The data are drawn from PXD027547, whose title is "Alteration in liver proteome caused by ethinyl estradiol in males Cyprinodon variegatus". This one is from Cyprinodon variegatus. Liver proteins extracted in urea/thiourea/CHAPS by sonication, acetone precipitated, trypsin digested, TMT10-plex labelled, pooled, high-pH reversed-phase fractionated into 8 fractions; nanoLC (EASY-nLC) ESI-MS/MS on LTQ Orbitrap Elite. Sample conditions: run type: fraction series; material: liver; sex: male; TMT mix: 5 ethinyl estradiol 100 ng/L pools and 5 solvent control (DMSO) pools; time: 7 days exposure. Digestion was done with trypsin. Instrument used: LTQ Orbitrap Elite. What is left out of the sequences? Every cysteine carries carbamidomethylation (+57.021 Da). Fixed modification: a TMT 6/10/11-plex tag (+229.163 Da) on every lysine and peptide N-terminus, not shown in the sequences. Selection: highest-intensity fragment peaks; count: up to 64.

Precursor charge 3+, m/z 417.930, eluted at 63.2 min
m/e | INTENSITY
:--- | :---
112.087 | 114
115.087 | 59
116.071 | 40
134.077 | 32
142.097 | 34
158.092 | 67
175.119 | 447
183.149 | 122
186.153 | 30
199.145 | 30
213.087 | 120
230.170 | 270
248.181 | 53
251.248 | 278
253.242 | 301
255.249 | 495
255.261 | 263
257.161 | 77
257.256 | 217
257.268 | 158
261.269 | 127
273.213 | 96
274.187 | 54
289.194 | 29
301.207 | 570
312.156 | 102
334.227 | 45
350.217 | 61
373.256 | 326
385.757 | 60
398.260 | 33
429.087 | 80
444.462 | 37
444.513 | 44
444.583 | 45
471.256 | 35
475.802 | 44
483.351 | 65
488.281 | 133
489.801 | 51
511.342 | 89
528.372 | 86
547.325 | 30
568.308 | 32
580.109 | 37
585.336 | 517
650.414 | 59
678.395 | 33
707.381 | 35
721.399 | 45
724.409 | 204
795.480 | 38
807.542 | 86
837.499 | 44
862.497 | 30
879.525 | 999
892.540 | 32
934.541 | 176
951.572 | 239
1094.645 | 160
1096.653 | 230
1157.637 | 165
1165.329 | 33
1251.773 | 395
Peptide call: APIRPDVVR - 99%
Formula: C53[13C]4H99N16[15N]O14; Theoretical neutral mass: 1250.7662 Da; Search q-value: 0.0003; Measured neutral mass: 1250.768 Da; Order not fixed by the main ion series: none
Fragment annotation: 112.087 is immonium R-NH3; 158.092 is y1-NH3; 175.119 is y1; 199.145 is internal-VV; 213.087 is internal-PD; 230.170 is cleaved tag; 257.161 is y2-NH3; 273.213 is a1; 274.187 is y2; 301.207 is b1; 312.156 is internal-PDV; 334.227 is b4²⁺; 373.256 is y3; 398.260 is b2; 471.256 is y4-NH3; 483.351 is a3; 488.281 is y4; 489.801 is b7²⁺; 511.342 is b3; 568.308 is y5-NH3; 585.336 is y5; 650.414 is b4-NH3; 678.395 is internal-PIRPDV; 724.409 is y6-NH3; 837.499 is y7-NH3; 862.497 is b6-NH3; 879.525 is b6; 934.541 is y8-NH3; 951.572 is y8; 1251.773 is precursor